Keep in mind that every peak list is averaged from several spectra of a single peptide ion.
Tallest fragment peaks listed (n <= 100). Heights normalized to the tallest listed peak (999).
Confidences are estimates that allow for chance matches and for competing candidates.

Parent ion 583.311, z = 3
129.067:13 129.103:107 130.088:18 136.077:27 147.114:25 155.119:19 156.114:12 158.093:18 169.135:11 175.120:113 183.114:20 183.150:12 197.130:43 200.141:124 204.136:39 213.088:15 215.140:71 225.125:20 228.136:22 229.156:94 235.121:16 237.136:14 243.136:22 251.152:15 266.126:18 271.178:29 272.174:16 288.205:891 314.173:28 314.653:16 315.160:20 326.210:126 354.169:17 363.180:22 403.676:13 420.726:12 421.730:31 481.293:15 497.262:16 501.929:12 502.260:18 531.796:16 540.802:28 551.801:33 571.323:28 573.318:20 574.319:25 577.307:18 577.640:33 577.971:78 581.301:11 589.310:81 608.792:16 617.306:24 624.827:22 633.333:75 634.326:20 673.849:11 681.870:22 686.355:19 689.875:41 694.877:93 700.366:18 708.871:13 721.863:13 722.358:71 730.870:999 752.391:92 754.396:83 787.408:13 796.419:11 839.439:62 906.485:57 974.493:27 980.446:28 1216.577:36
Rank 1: NLPRPNVDRDAPDIR
Confidence in the match: very strong, 99%
Mods: none | Taxon: Escherichia coli
Peak labels: 175.120 (y1) | 288.205 (y2) | 571.323 (y5) | 686.355 (y6) | 421.730 (y7 2+) | 634.326 (y11 2+) | 228.136 (b2) | 481.293 (b4) | 906.485 (b8) | 531.796 (b9 2+) | 589.310 (b10 2+) | 624.827 (b11 2+) | 730.870 (b13 2+) | 787.408 (b14 2+) | 158.093 (y1-NH3) | 271.178 (y2-NH3) | 752.391 (y13-NH3 2+) | 721.863 (b13-H2O 2+) | 722.358 (b13-NH3 2+) | 200.141 (a2) | 577.307 (precursor-H2O 3+) | 577.640 (precursor-NH3 3+) | 213.088 (int. PD)

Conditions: Sample source (organism): Escherichia coli. The spectra were recorded with HCD fragmentation.